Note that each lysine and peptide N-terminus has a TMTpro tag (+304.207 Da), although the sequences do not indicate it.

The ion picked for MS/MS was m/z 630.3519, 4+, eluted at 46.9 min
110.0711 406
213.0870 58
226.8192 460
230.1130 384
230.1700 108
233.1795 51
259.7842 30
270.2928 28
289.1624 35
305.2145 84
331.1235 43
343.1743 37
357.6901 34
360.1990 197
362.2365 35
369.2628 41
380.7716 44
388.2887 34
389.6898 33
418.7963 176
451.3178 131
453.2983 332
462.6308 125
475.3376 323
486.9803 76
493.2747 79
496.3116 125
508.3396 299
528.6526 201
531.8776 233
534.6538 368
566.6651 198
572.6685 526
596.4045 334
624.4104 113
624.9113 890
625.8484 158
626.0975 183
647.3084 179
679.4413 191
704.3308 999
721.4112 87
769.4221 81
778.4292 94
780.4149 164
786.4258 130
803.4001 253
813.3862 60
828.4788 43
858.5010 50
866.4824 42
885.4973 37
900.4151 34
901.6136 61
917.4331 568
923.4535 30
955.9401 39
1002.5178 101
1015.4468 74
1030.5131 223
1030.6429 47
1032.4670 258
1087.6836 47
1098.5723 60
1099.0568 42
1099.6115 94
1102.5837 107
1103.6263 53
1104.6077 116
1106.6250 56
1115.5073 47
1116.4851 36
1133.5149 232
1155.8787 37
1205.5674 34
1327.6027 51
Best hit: KVIIEGHTDNVGSAEANR
Certainty: 99%
PTMs: only the fixed ones
Formula: C95[13C]14H182N28[15N]4O35
Calculated mass: 2517.3796 Da
Share of listed intensity explained: 60%
Cleavages seen: 14 of 17
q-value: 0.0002
Residues the ladder does not order: S13-E15, N17-R18
Labelled peaks:
m/z 110.0711: Imm-H
m/z 289.1624: y2
m/z 305.2145: whole tag
m/z 331.1235: int TDN
m/z 343.1743: y3-NH3
m/z 360.1990: y3
m/z 369.2628: b1^2
m/z 418.7963: b2^2
m/z 462.6308: b7^3
m/z 475.3376: b3^2
m/z 496.3116: b8^3
m/z 531.8776: b4^2
m/z 534.6538: b9^3
m/z 572.6685: b10^3
m/z 596.4045: b5^2
m/z 624.9113: b6^2
m/z 625.8484: prec-H2O^4
m/z 626.0975: prec-NH3^4
m/z 647.3084: y6
m/z 704.3308: y7
m/z 803.4001: y8
m/z 858.5010: b10^2
m/z 900.4151: y9-NH3
m/z 917.4331: y9
m/z 1015.4468: y10-NH3
m/z 1032.4670: y10
m/z 1106.6250: b16-H2O^2
m/z 1115.5073: y11-H2O
m/z 1116.4851: y11-NH3
m/z 1133.5149: y11
m/z 1327.6027: y13

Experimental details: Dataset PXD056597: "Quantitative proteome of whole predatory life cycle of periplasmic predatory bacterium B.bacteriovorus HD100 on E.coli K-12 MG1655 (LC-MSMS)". The biological material was derived from Bdellovibrio bacteriovorus HD100. Sample details: strain: HD100 and K-12 MG1655; material: cell pellet; genotype: wild type; medium: Ca/HEPES buffer. Protease used: trypsin. Data were collected on Orbitrap Fusion Lumos.